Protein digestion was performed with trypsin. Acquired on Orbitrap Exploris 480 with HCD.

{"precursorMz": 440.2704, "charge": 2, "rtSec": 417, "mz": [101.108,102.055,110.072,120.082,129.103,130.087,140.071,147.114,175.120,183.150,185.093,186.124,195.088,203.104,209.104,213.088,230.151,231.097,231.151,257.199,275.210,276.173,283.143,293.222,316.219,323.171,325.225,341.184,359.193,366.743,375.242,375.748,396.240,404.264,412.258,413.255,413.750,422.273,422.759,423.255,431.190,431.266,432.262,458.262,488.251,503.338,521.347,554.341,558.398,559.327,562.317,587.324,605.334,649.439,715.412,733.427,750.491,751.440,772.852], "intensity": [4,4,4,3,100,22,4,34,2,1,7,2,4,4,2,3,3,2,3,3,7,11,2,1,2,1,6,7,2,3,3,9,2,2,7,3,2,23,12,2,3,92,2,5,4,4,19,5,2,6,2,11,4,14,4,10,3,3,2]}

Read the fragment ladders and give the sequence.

The precursor appears at m/z 440.2704 with charge 2+; its neutral mass is 878.526 Da.

The y series is read from the C-terminus and starts from water plus a proton (19.018):
y1 147.114: +128.096 = K
y2 275.210: +128.096 = K
y3 422.273: +147.063 = F
y4 521.347: +99.074 = V
y5 649.439: +128.092 = K
y6 750.491: +101.052 = T
MH+ exceeds the last y ion by 129.04, corresponding to E

b series, N-terminal end first, starting from the mass of a proton (1.007):
b2 231.097: +230.090 = a gap (could be E + T, or M + V, in either order)
b3 359.193: +128.096 = K
b4 458.262: +99.069 = V
b5 605.334: +147.072 = F
b6 733.427: +128.093 = K
From the last b ion to the whole peptide (MH+ - H2O): 128.10 = K

The matched sequence, ETKVFKK, has a theoretical mass of 878.523 Da.

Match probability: 0.99
Annotation: 147.114 y1, 275.210 y2, 422.273 y3, 521.347 y4, 649.439 y5, 325.225 y5 2+, 750.491 y6, 375.748 y6 2+, 231.097 b2, 359.193 b3, 458.262 b4, 605.334 b5, 733.427 b6, 129.103 y1-H2O, 130.087 y1-NH3, 257.199 y2-H2O, 404.264 y3-H2O, 503.338 y4-H2O, 366.743 y6-H2O 2+, 213.088 b2-H2O, 341.184 b3-H2O, 587.324 b5-H2O, 715.412 b6-H2O, 102.055 a1, 203.104 a2, 431.266 precursor-H2O 2+, 230.151 int TK, 276.173 int FK, 375.242 int KVF, 101.108 imm. K, 120.082 imm. F